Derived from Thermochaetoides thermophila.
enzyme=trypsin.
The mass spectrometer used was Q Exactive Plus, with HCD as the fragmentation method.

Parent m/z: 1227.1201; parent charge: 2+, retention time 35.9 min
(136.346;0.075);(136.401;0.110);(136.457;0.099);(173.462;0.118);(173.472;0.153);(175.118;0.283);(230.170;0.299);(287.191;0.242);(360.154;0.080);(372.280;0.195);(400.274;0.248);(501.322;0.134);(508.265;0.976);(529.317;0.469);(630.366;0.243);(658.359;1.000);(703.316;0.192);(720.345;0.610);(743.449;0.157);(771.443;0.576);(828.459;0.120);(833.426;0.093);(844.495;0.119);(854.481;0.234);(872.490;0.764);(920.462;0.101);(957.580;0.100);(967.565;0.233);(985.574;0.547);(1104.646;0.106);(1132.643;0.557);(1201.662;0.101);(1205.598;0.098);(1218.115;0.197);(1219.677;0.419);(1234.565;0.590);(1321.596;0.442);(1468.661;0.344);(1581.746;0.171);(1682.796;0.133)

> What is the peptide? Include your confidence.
{"(tmt)-GLEELTLFSPGC(cam)SIPDFWR": 0.99}

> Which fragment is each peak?
ion	m/z
b4	658.359
y3	508.265
b6	872.490
y5	720.345
y10	1234.565
b5	771.443
b8	1132.643
b7	985.574
b3	529.317
y11	1321.596
b9	1219.677
y12	1468.661
intact tag	230.170
y1	175.118
b2	400.274
a4	630.366
b1	287.191
b6-H2O	854.481
b7-H2O	967.565
p-H2O^2	1218.115
a2	372.280
y5-NH3	703.316
y13	1581.746
a5	743.449
a3	501.322
y14	1682.796
a6	844.495
a8	1104.646
y7	920.462
b9-H2O	1201.662
a7	957.580
y6	833.426
int(PDF)	360.154

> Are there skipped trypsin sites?
No missed sites.